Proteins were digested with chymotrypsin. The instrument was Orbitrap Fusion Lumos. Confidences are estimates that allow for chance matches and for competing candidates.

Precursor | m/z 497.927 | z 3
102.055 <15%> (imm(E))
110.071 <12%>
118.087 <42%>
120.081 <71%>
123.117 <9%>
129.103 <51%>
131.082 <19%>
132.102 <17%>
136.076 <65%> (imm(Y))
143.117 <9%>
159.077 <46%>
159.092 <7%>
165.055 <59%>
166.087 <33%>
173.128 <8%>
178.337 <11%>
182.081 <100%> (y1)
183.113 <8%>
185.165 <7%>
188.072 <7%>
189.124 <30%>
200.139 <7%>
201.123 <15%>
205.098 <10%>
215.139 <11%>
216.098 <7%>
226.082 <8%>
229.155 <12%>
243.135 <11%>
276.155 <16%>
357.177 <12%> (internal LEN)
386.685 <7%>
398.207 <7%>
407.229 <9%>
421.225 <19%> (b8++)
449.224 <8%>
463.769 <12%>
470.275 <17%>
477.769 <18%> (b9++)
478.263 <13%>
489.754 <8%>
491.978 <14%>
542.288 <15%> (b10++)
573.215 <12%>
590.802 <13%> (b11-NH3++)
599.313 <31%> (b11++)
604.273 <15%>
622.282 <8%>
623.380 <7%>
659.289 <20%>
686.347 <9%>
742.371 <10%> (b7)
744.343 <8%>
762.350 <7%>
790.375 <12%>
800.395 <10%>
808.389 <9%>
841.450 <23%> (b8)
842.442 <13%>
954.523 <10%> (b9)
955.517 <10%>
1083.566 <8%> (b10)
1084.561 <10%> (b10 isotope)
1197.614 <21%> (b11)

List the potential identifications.
KGKSPDEVLENIY
Reliability: almost certain, 99%

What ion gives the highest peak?
m/z 182.081: y1, the last residue (Y), charge 1+.

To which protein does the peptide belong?
Tubulin polymerization-promoting protein family member 2 (TPPP2, P59282), residues 83 to 95.